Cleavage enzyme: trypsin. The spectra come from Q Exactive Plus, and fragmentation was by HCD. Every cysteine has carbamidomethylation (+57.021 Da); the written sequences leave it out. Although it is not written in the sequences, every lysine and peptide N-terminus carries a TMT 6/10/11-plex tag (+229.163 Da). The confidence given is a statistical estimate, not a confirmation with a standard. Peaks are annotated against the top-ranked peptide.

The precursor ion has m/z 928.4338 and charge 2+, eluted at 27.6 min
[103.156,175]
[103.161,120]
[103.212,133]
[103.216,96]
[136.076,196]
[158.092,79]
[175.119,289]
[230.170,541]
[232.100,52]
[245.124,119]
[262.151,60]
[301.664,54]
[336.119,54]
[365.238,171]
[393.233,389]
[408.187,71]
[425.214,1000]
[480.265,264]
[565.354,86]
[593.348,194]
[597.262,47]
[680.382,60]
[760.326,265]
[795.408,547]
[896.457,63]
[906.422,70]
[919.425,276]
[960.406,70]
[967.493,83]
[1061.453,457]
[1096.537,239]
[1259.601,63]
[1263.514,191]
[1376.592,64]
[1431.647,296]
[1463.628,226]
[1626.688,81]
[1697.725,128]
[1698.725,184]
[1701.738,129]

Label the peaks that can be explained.
y1+ +R at 175.119 | y2+ +S at 262.151 | y3+ +Y at 425.214 | y5+ +GD at 597.262 | y6+ +Y at 760.326 | y8+ +AE at 960.406 | y9+ +T at 1061.453 | y11+ +SD at 1263.514 | y12+ +I at 1376.592 | y13+ +S at 1463.628 | b1+ +Y at 393.233 | b2+ +S at 480.265 | b3+ +I at 593.348 | b4+ +S at 680.382 | b5+ +D at 795.408 | b6+ +T at 896.457 | b7+ +A at 967.493 | b8+ +E at 1096.537 | b9+ +Y at 1259.601 | b11+ +GD at 1431.647 | y1-NH3+ at 158.092 | y2-NH3+ at 245.124 | y3-NH3+ at 408.187 | a1+ at 365.238 | a3+ at 565.354 | parent-H2O++ at 919.425 | int(YGD) at 336.119 | imm(Y) at 136.076 | intact tag at 230.170

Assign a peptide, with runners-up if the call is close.
YSISDTAEYGDYSR (confidence 0.99)

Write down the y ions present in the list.
y1, y2, y3, y5, y6, y8, y9, y11, y12 and y13.

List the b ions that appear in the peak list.
b1, b2, b3, b4, b5, b6, b7, b8, b9 and b11.